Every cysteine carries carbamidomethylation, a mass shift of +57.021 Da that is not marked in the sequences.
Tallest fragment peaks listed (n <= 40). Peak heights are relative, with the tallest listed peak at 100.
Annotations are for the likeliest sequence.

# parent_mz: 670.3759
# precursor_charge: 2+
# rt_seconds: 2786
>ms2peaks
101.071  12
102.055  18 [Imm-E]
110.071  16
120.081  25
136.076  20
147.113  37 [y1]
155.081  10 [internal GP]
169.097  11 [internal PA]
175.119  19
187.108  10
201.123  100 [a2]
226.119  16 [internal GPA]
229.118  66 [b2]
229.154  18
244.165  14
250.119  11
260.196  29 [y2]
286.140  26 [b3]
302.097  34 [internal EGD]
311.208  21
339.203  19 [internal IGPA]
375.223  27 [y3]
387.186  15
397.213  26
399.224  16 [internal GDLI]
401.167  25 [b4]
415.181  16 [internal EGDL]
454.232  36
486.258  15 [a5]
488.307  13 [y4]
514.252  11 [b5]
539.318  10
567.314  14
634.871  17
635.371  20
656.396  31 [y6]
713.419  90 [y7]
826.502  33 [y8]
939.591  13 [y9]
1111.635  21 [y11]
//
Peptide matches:
* VEGDLIGPAIDIK - 99%
Explained intensity: 69%
Cleavages seen: 10 of 12
Source protein: AHNAK nucleoprotein (AHNAK, A0A8C0MJ24)
Residues: 3818-3830
Taxon: Canis lupus
Precursor neutral mass: 1338.737 Da
Order not shown by the fragments: V1-E2, P8-A9

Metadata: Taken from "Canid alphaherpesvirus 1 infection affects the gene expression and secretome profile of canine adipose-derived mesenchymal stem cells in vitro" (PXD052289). Material from Canis lupus familiaris was analysed. The sample: material: secretome (conditioned medium) of adipose-derived mesenchymal stem cells; medium: DMEM low glucose. Protease used: trypsin. The instrument used was Q Exactive Plus.